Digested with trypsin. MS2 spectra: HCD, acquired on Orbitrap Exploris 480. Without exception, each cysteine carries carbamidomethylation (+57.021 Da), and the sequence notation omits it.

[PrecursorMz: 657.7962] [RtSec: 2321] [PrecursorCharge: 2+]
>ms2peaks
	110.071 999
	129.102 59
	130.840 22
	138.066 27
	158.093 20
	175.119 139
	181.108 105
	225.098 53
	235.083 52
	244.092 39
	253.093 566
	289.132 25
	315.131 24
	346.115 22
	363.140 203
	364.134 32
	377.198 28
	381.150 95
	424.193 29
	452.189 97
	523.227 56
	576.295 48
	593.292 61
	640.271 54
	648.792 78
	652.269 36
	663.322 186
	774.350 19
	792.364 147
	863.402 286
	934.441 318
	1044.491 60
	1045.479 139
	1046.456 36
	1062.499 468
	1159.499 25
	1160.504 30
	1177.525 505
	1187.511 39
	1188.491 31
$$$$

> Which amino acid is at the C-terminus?
Arginine [R].

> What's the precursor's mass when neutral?
Applying (m/z − 1.00728) × 2 yields 1313.578 Da.

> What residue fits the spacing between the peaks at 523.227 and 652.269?
The gap is 129.042, which matches glutamate (E), residue mass 129.043.

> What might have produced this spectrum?
HDQAAESAQAMR
Match probability: 99%

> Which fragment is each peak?
175.12 y1 | 377.20 y3 | 576.30 y5 | 663.32 y6 | 792.36 y7 | 863.40 y8 | 934.44 y9 | 1062.50 y10 | 1177.53 y11 | 253.09 b2 | 381.15 b3 | 452.19 b4 | 523.23 b5 | 652.27 b6 | 158.09 y1-NH3 | 289.13 y2-NH3 | 774.35 y7-H2O | 1044.49 y10-H2O | 1045.48 y10-NH3 | 1160.50 y11-NH3 | 235.08 b2-H2O | 363.14 b3-H2O | 225.10 a2 | 424.19 a4 | 648.79 prec-H2O++ | 244.09 DQ internal | 315.13 DQA internal | 110.07 imm H

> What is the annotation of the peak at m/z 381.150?
For m/z 381.150, the assignment is b3: the first 3 residues (HDQ), charge 1+.

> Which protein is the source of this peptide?
Golgb1 protein (Golgb1, B2RWW2), residues 418 to 429.

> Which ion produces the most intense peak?
The peak at m/z 110.071 belongs to imm H, i.e. the immonium ion of histidine.